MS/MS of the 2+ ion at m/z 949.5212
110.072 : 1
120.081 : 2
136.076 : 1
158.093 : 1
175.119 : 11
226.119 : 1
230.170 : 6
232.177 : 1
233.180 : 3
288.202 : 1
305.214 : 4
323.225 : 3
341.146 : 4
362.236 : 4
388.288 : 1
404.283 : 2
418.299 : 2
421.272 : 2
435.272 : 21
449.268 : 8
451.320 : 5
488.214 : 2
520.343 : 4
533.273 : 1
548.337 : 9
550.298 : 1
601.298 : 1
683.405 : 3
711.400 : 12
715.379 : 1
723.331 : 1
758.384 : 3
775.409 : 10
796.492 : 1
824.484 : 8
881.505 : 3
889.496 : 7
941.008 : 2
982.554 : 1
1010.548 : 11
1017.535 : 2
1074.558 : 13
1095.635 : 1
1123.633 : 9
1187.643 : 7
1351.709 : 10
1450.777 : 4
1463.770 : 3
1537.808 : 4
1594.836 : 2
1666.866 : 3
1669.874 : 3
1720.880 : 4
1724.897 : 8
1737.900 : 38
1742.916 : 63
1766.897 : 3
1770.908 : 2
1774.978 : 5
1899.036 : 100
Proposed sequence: (tmtpro)-GSVYIGELPQDFLR (very strong, 99%)
Mods: a TMTpro tag on the N-terminus
Elemental formula: C81[13C]7H137N19[15N]2O25
Precursor mass error: +0.4 ppm
Share of listed intensity explained: 37%
Cleavages seen: 12 of 13
Protein's organism: Python bivittatus
Observed mass: 1897.028 Da
Order not shown by the fragments: P9-Q10
Assigned peaks:
110.072 : 1 = unassigned
120.081 : 2 = imm(F)
136.076 : 1 = imm(Y)
158.093 : 1 = y1-NH3
175.119 : 11 = y1
226.119 : 1 = unassigned
230.170 : 6 = unassigned
232.177 : 1 = unassigned
233.180 : 3 = unassigned
288.202 : 1 = y2
305.214 : 4 = tag ion
323.225 : 3 = unassigned
341.146 : 4 = internal PQD
362.236 : 4 = b1
388.288 : 1 = unassigned
404.283 : 2 = unassigned
418.299 : 2 = unassigned
421.272 : 2 = a2
435.272 : 21 = y3
449.268 : 8 = b2
451.320 : 5 = unassigned
488.214 : 2 = internal PQDF
520.343 : 4 = a3
533.273 : 1 = y4-NH3
548.337 : 9 = b3
550.298 : 1 = y4
601.298 : 1 = internal PQDFL
683.405 : 3 = a4
711.400 : 12 = b4
715.379 : 1 = unassigned
723.331 : 1 = unassigned
758.384 : 3 = y6-NH3
775.409 : 10 = y6
796.492 : 1 = a5
824.484 : 8 = b5
881.505 : 3 = b6
889.496 : 7 = unassigned
941.008 : 2 = precursor-NH3^2+
982.554 : 1 = a7
1010.548 : 11 = b7
1017.535 : 2 = y8
1074.558 : 13 = y9
1095.635 : 1 = a8
1123.633 : 9 = b8
1187.643 : 7 = y10
1351.709 : 10 = unassigned
1450.777 : 4 = unassigned
1463.770 : 3 = b11
1537.808 : 4 = unassigned
1594.836 : 2 = unassigned
1666.866 : 3 = unassigned
1669.874 : 3 = unassigned
1720.880 : 4 = unassigned
1724.897 : 8 = unassigned
1737.900 : 38 = unassigned
1742.916 : 63 = unassigned
1766.897 : 3 = unassigned
1770.908 : 2 = unassigned
1774.978 : 5 = unassigned
1899.036 : 100 = unassigned

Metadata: Species of origin: Python bivittatus. Experimental condition: material: heart ventricle tissue; mixed: pooled feeding timepoints (TMT multiplex). Proteins were proteolysed with trypsin. MS used: Q Exactive HF-X. Note that fragments of known charge are reported as if singly charged.